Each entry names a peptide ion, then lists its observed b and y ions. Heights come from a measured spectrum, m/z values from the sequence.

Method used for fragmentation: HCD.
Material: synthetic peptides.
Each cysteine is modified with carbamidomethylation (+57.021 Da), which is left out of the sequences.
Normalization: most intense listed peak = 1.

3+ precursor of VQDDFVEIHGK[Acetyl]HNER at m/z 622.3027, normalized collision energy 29
175.119/0.030 [y1+]
228.134/0.180 [b2+]
343.161/0.030 [b3+]
418.204/0.040 [y3+]
460.228/0.180 [y7++]
516.770/0.130 [y8++]
555.263/0.060 [y4+]
581.292/0.170 [y9++]
630.826/0.220 [y10++]
704.360/0.230 [y11++]
725.369/0.020 [y5+]
761.873/0.200 [y12++]
782.390/0.280 [y6+]
819.387/1.000 [y13++]
883.416/0.140 [y14++]
919.449/0.230 [y7+]
1032.533/0.080 [y8+]
1161.576/0.100 [y9+]
1260.644/0.010 [y10+]

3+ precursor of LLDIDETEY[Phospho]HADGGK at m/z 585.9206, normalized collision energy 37
131.081/0.250 [y3++]
147.113/1.000 [y1+]
204.134/0.240 [y2+]
227.175/0.590 [b2+]
261.156/0.880 [y3+]
342.202/0.460 [b3+]
376.183/0.430 [y4+]
447.220/0.620 [y5+]
529.203/0.330 [y9++]
584.279/0.850 [y6+]
651.238/0.270 [y11++]
827.308/0.520 [y7+]
956.351/0.380 [y8+]
1057.399/0.720 [y9+]
1186.441/0.210 [y10+]
1301.468/0.500 [y11+]

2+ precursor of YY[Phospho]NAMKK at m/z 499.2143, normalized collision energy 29
147.113/0.560 [y1+]
275.208/0.470 [y2+]
406.248/0.290 [y3+]
407.100/0.390 [b2+]
417.683/0.240 [y6++]
477.285/0.270 [y4+]
521.143/0.400 [b3+]
591.328/0.870 [y5+]
592.180/0.370 [b4+]
834.358/1.000 [y6+]

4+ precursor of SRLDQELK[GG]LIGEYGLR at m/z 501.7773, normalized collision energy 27
175.119/0.120 [y1+]
236.629/0.030 [b4++]
244.140/0.060 [b2+]
254.648/0.250 [y4++]
288.203/0.110 [y2+]
300.659/0.060 [b5++]
345.224/0.890 [y3+]
357.224/0.090 [b3+]
365.180/0.110 [b6++]
421.722/0.030 [b7++]
472.251/0.320 [b4+]
508.288/1.000 [y4+]
542.791/0.160 [b8++]
581.833/0.470 [y9++]
599.333/0.330 [b9++]
600.310/0.380 [b5+]
637.330/0.210 [y5+]
638.375/0.370 [y10++]
655.875/0.100 [b10++]
684.386/0.100 [b11++]
694.352/0.880 [y6+]
729.353/0.580 [b6+]
748.907/0.120 [b12++]
807.436/0.260 [y7+]
842.437/0.450 [b7+]
920.520/0.150 [y8+]
1084.575/0.050 [b8+]

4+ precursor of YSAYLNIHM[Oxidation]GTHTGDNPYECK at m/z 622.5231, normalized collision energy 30
147.113/0.217 [y1+]
251.103/0.667 [b2+]
307.143/0.733 [y2+]
322.140/0.533 [b3+]
348.655/0.100 [y5++]
436.186/0.250 [y3+]
599.249/0.067 [y4+]
610.754/0.100 [y10++]
630.602/0.117 [y16+++]
668.296/0.550 [y17+++]
696.302/0.517 [y5+]
722.651/0.550 [y18+++]
746.330/0.833 [y19+++]
763.306/0.350 [y13++]
775.341/1.000 [y20+++]
810.345/0.350 [y6+]
831.835/0.967 [y14++]
888.377/0.333 [y15++]
945.399/0.967 [y16++]
982.393/0.433 [y8+]
1001.941/0.500 [y17++]
1083.441/0.467 [y9+]

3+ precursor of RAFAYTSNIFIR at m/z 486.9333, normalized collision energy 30
175.119/0.180 [y1+]
218.139/0.030 [y3++]
288.203/0.200 [y2+]
355.685/0.070 [b6++]
375.214/0.110 [b3+]
435.271/0.920 [y3+]
446.251/1.000 [b4+]
548.355/0.370 [y4+]
609.314/0.750 [b5+]
662.398/0.410 [y5+]
710.362/0.170 [b6+]
749.430/0.400 [y6+]
797.394/0.110 [b7+]
850.478/0.140 [y7+]
911.437/0.270 [b8+]

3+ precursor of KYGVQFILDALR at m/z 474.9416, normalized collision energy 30
175.119/0.080 [y1+]
288.203/0.030 [y2+]
288.661/0.050 [b5++]
294.179/0.030 [y5++]
359.240/0.280 [y3+]
362.195/0.010 [b6++]
448.255/0.090 [b4+]
474.267/0.610 [y4+]
576.314/0.280 [b5+]
587.351/1.000 [y5+]
700.435/0.160 [y6+]
723.382/0.530 [b6+]
836.466/0.140 [b7+]
847.504/0.110 [y7+]

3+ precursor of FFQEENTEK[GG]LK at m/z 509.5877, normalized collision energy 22
147.113/0.220 [y1+]
260.197/0.290 [y2+]
295.144/0.710 [b2+]
316.192/0.030 [y4++]
366.716/0.330 [y5++]
423.203/0.240 [b3+]
423.738/0.200 [y6++]
488.259/0.050 [y7++]
502.335/0.960 [y3+]
552.245/0.210 [b4+]
552.780/0.170 [y8++]
616.810/1.000 [y9++]
631.377/0.900 [y4+]
634.283/0.070 [b9++]
681.288/0.250 [b5+]
690.344/0.620 [y10++]
732.425/0.490 [y5+]
795.331/0.260 [b6+]
846.468/0.190 [y6+]
896.378/0.120 [b7+]
1104.553/0.060 [y8+]

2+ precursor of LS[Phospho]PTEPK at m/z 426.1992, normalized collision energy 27
147.113/0.060 [y1+]
244.166/1.000 [y2+]
281.090/0.450 [b2+]
286.158/0.160 [y5++]
373.208/0.060 [y3+]
474.256/0.200 [y4+]
571.309/0.990 [y5+]
738.307/0.120 [y6+]

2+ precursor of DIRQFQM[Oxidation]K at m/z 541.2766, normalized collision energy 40
147.113/0.819 [y1+]
229.118/0.192 [b2+]
257.143/0.064 [b4++]
294.148/0.426 [y2+]
330.677/0.085 [b5++]
385.219/0.755 [b3+]
394.706/0.085 [b6++]
483.763/0.106 [y7++]
513.278/0.724 [b4+]
569.275/0.032 [y4+]
660.346/0.904 [b5+]
788.405/1.000 [b6+]
853.435/0.043 [y6+]
935.440/0.021 [b7+]

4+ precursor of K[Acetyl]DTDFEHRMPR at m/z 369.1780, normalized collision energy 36
175.119/0.440 [y1+]
272.172/0.230 [y2+]
280.160/0.090 [y4++]
286.140/0.230 [b2+]
348.690/0.780 [y5++]
387.187/1.000 [b3+]
403.212/0.210 [y3+]
413.211/0.210 [y6++]
486.745/0.450 [y7++]
502.214/0.030 [b4+]
536.246/0.030 [b8++]
544.259/0.250 [y8++]
559.313/0.020 [y4+]
594.783/0.030 [y9++]

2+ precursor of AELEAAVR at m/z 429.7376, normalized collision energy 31
175.119/0.170 [y1+]
201.087/0.630 [b2+]
274.187/0.050 [y2+]
314.171/0.070 [b3+]
329.698/0.030 [y6++]
345.224/0.150 [y3+]
416.262/0.630 [y4+]
545.304/0.740 [y5+]
658.388/1.000 [y6+]
787.431/0.050 [y7+]